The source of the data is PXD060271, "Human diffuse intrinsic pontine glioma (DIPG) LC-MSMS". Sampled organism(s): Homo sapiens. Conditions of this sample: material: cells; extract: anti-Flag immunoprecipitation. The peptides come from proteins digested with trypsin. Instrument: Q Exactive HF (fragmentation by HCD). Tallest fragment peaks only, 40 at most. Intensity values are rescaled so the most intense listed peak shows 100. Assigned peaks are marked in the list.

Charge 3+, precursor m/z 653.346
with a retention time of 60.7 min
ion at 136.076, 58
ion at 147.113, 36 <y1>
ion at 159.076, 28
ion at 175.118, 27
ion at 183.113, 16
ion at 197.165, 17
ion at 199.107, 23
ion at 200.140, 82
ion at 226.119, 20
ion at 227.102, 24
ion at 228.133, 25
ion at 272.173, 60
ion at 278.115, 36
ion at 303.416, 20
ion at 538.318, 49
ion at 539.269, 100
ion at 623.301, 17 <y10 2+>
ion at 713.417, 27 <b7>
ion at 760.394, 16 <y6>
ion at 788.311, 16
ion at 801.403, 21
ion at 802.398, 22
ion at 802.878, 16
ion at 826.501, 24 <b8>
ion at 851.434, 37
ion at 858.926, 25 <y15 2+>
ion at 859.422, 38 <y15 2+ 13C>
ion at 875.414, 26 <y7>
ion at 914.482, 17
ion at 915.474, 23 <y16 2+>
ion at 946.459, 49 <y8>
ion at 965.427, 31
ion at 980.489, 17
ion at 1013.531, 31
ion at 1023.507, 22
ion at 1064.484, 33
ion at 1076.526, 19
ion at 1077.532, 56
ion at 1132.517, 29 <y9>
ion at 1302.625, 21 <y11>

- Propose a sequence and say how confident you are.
  * KILDSVGIE[Carbamidomethyl]ADDDRLNK (90%)

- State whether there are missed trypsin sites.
  2: after K1 and R14.

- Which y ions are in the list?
  y1, y6, y7, y8, y9, y10, y11, y15 and y16.

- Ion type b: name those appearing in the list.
  b7 and b8.

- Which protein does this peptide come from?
  Large ribosomal subunit protein P2 (RPLP2, P05387), residues 25 to 41.